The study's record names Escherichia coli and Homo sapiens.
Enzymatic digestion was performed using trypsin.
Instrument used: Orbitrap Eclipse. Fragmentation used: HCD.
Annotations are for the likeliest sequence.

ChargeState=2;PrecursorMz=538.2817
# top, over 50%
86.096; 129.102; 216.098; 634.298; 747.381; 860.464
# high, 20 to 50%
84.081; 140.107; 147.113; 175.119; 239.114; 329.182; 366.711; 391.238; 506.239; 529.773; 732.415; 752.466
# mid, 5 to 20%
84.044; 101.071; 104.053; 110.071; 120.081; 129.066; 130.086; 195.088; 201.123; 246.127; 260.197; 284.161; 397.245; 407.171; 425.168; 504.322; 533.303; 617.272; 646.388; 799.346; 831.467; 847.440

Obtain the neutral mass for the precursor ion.
1074.549 Da = 2 × (m/z − 1.00728).

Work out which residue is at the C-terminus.
Arginine, symbol R.

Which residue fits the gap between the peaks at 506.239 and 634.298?
Observed difference: 128.059. Matching residue: glutamine (Q). Residue mass: 128.059.

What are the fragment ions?
y1 +R 175.119
y3 +CE 407.171
y4 +V 506.239
y5 +Q 634.298
y6 +L 747.381
y7 +L 860.464
b2 +TN 216.098
b3 +L 329.182
y5-NH3 617.272
precursor-NH3²⁺ 529.773
imm. E-H2O 84.044
imm. L/I 86.096
imm. Q 101.071

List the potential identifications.
TNLLQVCER
P(correct): 99%

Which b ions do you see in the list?
b2 and b3.

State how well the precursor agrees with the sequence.
-0.3 ppm, based on a calculated m/z of 538.2819.